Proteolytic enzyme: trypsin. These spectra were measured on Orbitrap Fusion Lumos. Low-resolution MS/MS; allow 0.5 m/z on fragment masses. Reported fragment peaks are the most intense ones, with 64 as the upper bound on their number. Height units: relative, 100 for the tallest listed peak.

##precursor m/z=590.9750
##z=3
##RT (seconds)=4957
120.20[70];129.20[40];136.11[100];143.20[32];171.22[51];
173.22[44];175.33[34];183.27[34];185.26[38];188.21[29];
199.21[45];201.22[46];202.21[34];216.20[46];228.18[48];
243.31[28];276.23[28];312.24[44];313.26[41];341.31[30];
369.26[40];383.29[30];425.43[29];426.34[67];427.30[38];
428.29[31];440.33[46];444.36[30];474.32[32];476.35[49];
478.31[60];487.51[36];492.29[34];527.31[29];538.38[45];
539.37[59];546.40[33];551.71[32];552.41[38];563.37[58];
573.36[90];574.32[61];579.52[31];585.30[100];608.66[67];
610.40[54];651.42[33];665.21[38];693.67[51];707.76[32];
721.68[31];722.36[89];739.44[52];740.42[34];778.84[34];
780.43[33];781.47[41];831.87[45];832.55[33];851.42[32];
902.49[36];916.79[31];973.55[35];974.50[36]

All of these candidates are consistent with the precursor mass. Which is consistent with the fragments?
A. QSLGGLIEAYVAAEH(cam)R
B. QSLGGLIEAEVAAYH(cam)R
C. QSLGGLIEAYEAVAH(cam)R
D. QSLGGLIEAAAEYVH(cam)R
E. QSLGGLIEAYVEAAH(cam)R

Candidate C, QSLGGLIEAYEAVAH(cam)R. b and y ions that find a matching peak: 14 for A, 13 for B, 17 for C, 14 for D and 15 for E.

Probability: 85%
Matched peaks:
136.11: imm. Y
188.21: a2
216.20: b2
369.26: y2
440.33: y3
487.51: y8 2+
539.37: y4
585.30: prec-H2O 3+
608.66: y10 2+
610.40: y5
665.21: y11 2+
693.67: y12 2+
739.44: y6
902.49: y7
973.55: y8